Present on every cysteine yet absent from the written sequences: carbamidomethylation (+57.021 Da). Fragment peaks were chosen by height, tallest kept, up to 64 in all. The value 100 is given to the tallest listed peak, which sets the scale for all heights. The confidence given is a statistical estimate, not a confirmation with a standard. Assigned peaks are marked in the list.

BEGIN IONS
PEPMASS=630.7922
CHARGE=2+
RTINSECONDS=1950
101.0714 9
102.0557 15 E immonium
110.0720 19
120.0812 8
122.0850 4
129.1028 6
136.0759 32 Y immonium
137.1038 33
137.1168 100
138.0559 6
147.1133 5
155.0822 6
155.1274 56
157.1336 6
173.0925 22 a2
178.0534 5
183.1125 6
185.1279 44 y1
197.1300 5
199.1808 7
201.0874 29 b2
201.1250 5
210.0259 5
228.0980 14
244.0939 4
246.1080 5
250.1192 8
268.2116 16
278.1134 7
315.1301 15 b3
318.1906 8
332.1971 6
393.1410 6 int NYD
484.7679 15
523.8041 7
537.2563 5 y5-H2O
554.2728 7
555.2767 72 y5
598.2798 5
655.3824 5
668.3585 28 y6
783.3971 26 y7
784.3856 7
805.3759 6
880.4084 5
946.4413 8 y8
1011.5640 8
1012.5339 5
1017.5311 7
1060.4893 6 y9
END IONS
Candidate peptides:
* AENYDIPSADR[Label:13C(6)15N(4)]	0.99
Mods: a heavy SILAC label on R11
Cleavages seen: 6 of 10
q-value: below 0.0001
From protein: Ubiquitin-like modifier-activating enzyme 1 (UBA1, P22314)
Measured neutral mass: 1259.570 Da

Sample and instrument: The study looks for host proteins near annexin A3 (ANXA3) in hepatitis C virus-infected hepatoma cells, using BioID2 proximity labeling with SILAC quantification. ANXA3-BioID2 or BioID2-only cells, HCV-infected or uninfected, were biotin-labeled. Recorded for this sample: organism: Homo sapiens; hepatitis C virus; strain: Huh7.5; material: cell lysate streptavidin pull-down; extract: biotinylated proteins, streptavidin enrichment, in-gel trypsin digest. The proteins were cleaved with trypsin. MS instrument: Q Exactive | fragmentation: HCD.